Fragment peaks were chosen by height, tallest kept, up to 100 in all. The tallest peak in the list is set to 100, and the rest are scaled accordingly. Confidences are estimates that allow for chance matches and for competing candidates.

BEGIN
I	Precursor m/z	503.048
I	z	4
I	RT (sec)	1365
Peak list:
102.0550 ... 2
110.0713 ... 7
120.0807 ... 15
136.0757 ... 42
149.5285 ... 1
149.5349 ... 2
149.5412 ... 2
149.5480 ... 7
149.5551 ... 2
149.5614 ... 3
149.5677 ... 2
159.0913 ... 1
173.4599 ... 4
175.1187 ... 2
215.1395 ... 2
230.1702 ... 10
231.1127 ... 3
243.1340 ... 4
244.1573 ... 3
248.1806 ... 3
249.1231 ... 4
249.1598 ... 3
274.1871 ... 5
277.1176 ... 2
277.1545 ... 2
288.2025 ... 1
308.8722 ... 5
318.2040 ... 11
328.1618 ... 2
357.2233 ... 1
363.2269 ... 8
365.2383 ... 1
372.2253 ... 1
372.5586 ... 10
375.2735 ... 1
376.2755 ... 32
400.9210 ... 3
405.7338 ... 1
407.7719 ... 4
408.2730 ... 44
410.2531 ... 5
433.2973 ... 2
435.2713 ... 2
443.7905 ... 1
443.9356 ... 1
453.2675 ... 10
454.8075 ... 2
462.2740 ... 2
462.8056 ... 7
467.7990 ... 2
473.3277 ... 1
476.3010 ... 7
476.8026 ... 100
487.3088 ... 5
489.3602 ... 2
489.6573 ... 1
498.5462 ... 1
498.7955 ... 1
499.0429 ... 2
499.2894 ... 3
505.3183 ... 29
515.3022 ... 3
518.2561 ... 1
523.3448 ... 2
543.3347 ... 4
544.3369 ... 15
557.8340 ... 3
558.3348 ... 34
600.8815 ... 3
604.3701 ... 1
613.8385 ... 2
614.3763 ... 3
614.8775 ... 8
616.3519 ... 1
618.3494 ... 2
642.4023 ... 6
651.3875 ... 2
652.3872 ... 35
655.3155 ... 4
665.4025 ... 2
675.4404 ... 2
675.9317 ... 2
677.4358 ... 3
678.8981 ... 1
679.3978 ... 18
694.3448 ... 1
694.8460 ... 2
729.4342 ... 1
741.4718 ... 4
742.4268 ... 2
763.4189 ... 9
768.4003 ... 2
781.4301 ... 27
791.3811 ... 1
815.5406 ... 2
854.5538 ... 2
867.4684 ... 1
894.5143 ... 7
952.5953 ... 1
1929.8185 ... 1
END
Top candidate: (tmt)-LK(tmt)DHYLEFEK(tmt) 0.99
Formula: C86[13C]12H152N17[15N]3O24
Matched intensity: 74%
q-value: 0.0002
Protein: PH and SEC7 domain-containing protein 3 (PSD3, Q9NYI0)
Protein positions: 969-978
Species: Homo sapiens
Observed mass: 2008.163 Da
Peak assignments: {"b4 2+": 476.8026, "b3 2+": 408.2730, "immonium Y": 136.0757, "y3": 652.3872, "b5 2+": 558.3348, "y1": 376.2755, "y2": 505.3183, "y4": 781.4301, "b7 2+": 679.3978, "immonium F": 120.0807, "b4 3+": 318.2040, "cleaved tag": 230.1702, "b7 3+": 453.2675, "b5 3+": 372.5586, "y4-H2O": 763.4189, "b6 2+": 614.8775, "immonium H": 110.0713, "y5": 894.5143, "y2-H2O": 487.3088, "b6 3+": 410.2531, "EF-CO internal": 249.1231, "LE internal": 243.1340, "YL-CO internal": 249.1598, "prec-NH3 4+ 2nd isotope": 499.2894, "y2-H2O 2+": 244.1573, "immonium E": 102.0550, "b3": 815.5406, "LE-CO internal": 215.1395, "YL internal": 277.1545, "b4-H2O 2+": 467.7990, "EF internal": 277.1176, "prec-NH3 4+ isotope": 499.0429, "prec-H2O 4+": 498.5462, "prec-NH3 4+": 498.7955, "b4": 952.5953}

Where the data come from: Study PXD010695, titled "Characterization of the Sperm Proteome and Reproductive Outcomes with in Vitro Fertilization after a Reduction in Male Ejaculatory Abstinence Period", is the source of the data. The sample under study is from Homo sapiens. Sample conditions: material: sperm from semen; clinical group: normal. The digest was prepared with trypsin. Fragmentation: HCD; instrument: Orbitrap Fusion.